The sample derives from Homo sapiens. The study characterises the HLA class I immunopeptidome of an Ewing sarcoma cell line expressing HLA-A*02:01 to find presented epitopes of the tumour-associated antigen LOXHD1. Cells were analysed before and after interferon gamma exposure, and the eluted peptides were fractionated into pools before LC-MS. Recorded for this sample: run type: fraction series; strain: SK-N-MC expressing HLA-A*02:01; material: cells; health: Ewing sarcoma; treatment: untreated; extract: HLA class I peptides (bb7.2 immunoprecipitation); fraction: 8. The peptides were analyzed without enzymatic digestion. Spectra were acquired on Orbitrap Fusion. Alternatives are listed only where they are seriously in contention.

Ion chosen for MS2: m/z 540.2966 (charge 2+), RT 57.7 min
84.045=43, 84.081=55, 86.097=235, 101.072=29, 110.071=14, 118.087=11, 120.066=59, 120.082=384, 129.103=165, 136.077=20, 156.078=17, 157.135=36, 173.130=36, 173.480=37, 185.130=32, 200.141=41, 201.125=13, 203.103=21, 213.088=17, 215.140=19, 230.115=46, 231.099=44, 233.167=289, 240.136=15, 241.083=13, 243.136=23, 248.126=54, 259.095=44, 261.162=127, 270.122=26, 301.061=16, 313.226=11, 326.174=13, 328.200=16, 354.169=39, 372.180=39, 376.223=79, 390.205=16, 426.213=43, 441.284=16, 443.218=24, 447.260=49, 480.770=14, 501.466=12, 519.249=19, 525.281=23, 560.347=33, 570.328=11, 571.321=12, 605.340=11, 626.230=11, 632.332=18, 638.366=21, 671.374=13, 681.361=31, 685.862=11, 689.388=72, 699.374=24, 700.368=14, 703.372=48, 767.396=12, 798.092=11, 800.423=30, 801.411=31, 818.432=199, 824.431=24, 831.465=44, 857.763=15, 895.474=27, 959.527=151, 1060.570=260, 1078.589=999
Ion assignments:
156.078 → y(1)
270.122 → y(3)
426.213 → y(5)
525.281 → y(6)
638.366 → y(7)
824.431 → y(9)
895.474 → y(10)
185.130 → b(2)
157.135 → a(2)
84.045 → E-H2O immonium
86.097 → L/I immonium
110.071 → H immonium
Likeliest peptide: ALAGELVGVGGH [good]
Modifications: none
Calculated monoisotopic mass: 1078.5771 Da
Backbone bonds with an ion: 7 of 11
Source protein: Solute carrier family 22 member 17 (SLC22A17, Q8WUG5)
Location: 300-311
Probably mixed in: FLEELAKQT/2 at m/z 539.79, with y(1) 120.066, y(2) 248.126, b(2) 261.162, y(3) 376.223, b(3) 390.205, y(4) 447.260, b(4) 519.249, y(5) 560.347, b(5) 632.332, y(6) 689.388, b(6) 703.372, y(7) 818.432, b(7) 831.465, b(8) 959.527